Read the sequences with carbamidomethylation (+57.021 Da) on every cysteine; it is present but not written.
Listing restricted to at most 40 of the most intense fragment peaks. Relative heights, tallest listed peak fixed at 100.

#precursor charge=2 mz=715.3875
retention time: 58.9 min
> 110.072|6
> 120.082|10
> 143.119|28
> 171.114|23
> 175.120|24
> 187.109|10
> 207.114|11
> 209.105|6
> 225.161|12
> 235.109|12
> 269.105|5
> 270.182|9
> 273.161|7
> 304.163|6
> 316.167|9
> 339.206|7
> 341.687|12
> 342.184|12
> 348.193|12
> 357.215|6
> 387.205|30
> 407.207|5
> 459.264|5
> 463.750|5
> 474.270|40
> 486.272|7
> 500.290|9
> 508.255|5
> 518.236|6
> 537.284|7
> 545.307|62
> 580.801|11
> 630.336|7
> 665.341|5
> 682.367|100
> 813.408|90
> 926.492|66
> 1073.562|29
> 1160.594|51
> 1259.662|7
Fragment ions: 175.120 y1; 304.163 y2; 474.270 y4; 545.307 y5; 682.367 y6; 341.687 y6 2+; 813.408 y7; 407.207 y7 2+; 926.492 y8; 463.750 y8 2+; 1073.562 y9; 537.284 y9 2+; 1160.594 y10; 580.801 y10 2+; 1259.662 y11; 630.336 y11 2+; 171.114 b2; 270.182 b3; 357.215 b4; 665.341 y6-NH3; 339.206 b4-H2O; 486.272 b5-H2O; 143.119 a2; 187.109 int(VS); 207.114 int(SF-CO); 209.105 int(HA); 235.109 int(SF); 348.193 int(SFL); 110.072 imm. H; 120.082 imm. F
Likeliest peptide: GLVSFLMHAGLER (0.99)
Modified residues: none; Elemental formula: C64H104N18O17S; Calculated monoisotopic mass: 1428.7548 Da; Error: +4.0 ppm; Share of listed intensity explained: 87%; Backbone bonds with an ion: 10 of 12

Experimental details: The sample was sourced from Homo sapiens. Fragmented using HCD.